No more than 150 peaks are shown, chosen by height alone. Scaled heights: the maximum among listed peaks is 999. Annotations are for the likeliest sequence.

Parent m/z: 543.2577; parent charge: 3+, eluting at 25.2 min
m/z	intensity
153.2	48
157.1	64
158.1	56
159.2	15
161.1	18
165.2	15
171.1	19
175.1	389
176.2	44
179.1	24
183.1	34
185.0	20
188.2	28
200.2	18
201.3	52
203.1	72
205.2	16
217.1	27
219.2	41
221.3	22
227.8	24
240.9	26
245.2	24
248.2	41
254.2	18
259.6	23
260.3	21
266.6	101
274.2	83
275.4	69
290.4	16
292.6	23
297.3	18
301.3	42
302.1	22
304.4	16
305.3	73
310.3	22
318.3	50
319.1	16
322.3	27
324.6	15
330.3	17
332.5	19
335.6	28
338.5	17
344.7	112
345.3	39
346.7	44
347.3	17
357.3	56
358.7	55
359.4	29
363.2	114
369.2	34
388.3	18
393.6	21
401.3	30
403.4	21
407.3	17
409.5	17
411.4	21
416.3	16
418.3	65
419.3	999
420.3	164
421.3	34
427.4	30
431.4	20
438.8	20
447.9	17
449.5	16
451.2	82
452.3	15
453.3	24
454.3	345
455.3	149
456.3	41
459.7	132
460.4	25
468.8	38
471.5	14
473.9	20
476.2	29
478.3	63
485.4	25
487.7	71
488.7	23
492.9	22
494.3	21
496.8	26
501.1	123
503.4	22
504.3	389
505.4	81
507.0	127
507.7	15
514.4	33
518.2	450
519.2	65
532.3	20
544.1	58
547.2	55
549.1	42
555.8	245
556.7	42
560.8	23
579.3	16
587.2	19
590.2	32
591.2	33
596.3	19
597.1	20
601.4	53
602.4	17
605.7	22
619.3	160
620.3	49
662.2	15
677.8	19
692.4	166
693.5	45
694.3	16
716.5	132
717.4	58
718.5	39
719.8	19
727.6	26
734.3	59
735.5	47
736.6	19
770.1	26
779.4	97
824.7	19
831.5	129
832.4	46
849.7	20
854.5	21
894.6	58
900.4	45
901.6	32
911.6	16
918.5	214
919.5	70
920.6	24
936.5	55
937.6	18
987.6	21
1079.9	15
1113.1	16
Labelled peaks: 175.1: y1, 274.2: y2, 518.2: y4, 619.3: y5, 734.3: y6, 419.3: b1, 532.3: b2, 266.6: b2++, 692.4: b3, 779.4: b4, 555.8: b7++, 459.7: y8-H2O++, 504.3: a2, 420.3: b1 13C, 519.2: y4 13C, 620.3: y5 13C, 693.5: b3 13C
Hits:
- (+304.21)-NLC(+57.02)SDDTPM(+15.99)VR: 90%
Modifications: an iTRAQ 8-plex tag on the N-terminus, carbamidomethylation on C3 and oxidation on M9 | Molecular formula: C58[13C]7H110N19[15N]O24S2 | Precursor error: -8.3 ppm | Cleavages seen: 9 of 10 | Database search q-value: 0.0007 | Source protein: Protein phosphatase 2 scaffold subunit A alpha (Ppp2r1a, A0ABK0M661) | Position in protein: 172-182

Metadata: Sample origin: Rattus rattus. Digestion was done with trypsin. The peptide ions were fragmented by CID; the mass spectrometer was LTQ Orbitrap Velos. The fragment scans are low resolution (about ±0.5 m/z).